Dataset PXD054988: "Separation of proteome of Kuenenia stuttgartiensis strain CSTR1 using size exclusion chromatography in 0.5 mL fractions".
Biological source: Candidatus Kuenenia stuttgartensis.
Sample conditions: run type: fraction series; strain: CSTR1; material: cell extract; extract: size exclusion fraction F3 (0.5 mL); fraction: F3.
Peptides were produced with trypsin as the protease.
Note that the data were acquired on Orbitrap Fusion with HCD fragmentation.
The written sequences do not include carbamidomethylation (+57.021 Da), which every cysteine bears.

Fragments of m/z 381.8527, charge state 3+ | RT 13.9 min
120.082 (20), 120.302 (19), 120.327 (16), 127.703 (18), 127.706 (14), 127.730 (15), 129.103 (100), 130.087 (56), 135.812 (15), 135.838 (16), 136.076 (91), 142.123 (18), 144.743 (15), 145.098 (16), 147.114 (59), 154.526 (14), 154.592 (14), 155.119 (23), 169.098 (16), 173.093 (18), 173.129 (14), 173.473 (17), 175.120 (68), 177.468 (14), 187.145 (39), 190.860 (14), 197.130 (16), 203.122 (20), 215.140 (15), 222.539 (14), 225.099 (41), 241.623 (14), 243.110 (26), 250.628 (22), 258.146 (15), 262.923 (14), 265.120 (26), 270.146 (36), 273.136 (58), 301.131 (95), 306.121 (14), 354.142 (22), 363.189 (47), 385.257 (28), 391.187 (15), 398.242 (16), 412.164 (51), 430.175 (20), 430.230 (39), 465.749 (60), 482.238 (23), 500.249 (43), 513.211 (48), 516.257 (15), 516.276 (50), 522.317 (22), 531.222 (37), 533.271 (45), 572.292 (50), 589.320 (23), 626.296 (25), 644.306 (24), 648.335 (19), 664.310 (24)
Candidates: {"HYETIHSEK": 0.99}
Elemental formula: C50H74N14O17
Theoretical neutral mass: 1142.5356 Da
Precursor error: +0.6 ppm
Backbone bonds with an ion: 6 of 8
Stretches of unproven order: H1-Y2, S7-E8
Identified fragments:
y1-H2O: 129.103
b2: 301.131
immonium Y: 136.076
y1: 147.114
a2: 273.136
y1-NH3: 130.087
b3-H2O: 412.164
b4-H2O: 513.211
y3: 363.189
y4: 500.249
b4: 531.222
b5-H2O: 626.296
b5: 644.306
y4-H2O: 482.238
int HSE: 354.142
y4²⁺: 250.628
b3: 430.175
y3-H2O²⁺: 173.093
y2-H2O: 258.146
b6²⁺: 391.187
y4-H2O²⁺: 241.623